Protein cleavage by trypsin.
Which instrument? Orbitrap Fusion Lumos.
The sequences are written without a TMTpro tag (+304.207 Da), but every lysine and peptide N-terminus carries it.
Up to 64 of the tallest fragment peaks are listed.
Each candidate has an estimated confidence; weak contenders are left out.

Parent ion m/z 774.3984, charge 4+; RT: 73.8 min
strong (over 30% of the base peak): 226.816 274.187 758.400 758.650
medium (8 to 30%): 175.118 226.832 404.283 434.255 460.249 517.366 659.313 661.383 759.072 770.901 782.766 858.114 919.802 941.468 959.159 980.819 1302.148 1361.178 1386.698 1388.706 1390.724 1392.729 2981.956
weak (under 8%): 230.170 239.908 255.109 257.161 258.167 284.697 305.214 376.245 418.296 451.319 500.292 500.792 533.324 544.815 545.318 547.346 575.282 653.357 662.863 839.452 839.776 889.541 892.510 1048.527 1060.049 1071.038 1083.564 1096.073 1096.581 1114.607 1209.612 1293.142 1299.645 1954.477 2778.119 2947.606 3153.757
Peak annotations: y1 175.118; y2 274.187; y4 460.249; y5 575.282; b1 404.283; b2 517.366; b5 892.510; b8(2+) 662.863; b10(2+) 770.901; y2-NH3 257.161; precursor-CH4SO(4+) 758.400; whole tag 305.214; precursor-CH4SO(4+) 13C 758.650
Hits: {"VLPYDRFETDKWDVM[+15.9949]DADVR": "high, 90%"}
PTMs: oxidation on M15 | Calculated mass: 3093.5727 Da | Error: -2.6 ppm | Explained intensity: 42% | Cleavages seen: 9 of 19